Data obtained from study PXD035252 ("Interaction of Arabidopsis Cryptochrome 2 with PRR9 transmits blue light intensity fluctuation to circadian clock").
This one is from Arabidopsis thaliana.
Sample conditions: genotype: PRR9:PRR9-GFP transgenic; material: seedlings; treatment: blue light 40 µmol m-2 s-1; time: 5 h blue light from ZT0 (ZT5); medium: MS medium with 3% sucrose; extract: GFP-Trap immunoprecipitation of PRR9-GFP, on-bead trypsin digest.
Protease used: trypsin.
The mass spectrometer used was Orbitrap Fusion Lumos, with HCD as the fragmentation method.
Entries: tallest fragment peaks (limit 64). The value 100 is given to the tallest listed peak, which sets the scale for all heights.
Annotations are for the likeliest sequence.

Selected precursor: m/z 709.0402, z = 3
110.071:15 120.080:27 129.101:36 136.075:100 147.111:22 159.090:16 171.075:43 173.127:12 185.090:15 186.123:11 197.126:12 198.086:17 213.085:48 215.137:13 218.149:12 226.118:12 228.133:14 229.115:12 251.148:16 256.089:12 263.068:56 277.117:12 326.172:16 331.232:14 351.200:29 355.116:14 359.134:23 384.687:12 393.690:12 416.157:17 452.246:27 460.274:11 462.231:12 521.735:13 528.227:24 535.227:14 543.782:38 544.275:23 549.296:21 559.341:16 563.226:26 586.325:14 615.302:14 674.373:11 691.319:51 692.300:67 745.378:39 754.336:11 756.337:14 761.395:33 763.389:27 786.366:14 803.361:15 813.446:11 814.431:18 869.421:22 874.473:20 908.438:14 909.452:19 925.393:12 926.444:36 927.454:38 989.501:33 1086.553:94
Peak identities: 120.080 (immonium F); 129.101 (y1-H2O+); 136.075 (immonium Y); 147.111 (y1+); 186.123 (b1+); 218.149 (y2+); 331.232 (y3+); 460.274 (y4+); 462.231 (b3+); 528.227 (internal PDLSD); 543.782 (y10++); 559.341 (y5+); 674.373 (y6+); 745.378 (b6-H2O+); 761.395 (y7+); 763.389 (b6+); 874.473 (y8+); 908.438 (b7-H2O+); 926.444 (b7+); 927.454 (b7+ isotope); 989.501 (y9+); 1086.553 (y10+)
Putative IDs:
- [Carbamidomethyl]-KFETLSYLPDLSDVELAK - high, 85%
Elemental formula: C97H153N21O32
Calculated monoisotopic mass: 2124.0991 Da
Share of listed intensity explained: 44%
Bond coverage: 14 of 17
Measured neutral mass: 2124.099 Da
Residues the ladder does not order: F2-E3, T4-S6